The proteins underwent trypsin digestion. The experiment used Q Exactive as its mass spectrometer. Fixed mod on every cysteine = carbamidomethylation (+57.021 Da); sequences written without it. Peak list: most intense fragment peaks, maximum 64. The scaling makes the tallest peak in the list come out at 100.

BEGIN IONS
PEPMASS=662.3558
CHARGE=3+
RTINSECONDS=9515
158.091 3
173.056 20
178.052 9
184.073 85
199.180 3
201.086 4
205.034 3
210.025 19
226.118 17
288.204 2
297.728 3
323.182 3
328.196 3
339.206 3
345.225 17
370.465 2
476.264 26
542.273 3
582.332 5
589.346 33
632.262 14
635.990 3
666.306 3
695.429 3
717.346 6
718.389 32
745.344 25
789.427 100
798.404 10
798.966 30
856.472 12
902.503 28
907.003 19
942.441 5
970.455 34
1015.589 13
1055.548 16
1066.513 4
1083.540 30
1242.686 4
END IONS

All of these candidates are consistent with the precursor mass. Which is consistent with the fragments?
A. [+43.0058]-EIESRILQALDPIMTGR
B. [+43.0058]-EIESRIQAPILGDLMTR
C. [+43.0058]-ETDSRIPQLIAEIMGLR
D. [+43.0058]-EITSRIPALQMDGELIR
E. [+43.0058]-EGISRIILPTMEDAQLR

C, that is, [+43.0058]-ETDSRIPQLIAEIMGLR.

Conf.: strong
Ions assigned:
y2 288.20
y3 345.23
y4 476.26
y5 589.35
y6 718.39
y7 789.43
y8 902.50
y9 1015.59
y14++ 798.97
y15++ 856.47
y16++ 907.00
b1 173.06
b5 632.26
b6 745.34
b8 970.46
b9 1083.54
b9++ 542.27
y1-NH3 158.09
y3-NH3 328.20
b9-NH3 1066.51
a6 717.35
a9 1055.55
int. AE 201.09
int. PQ 226.12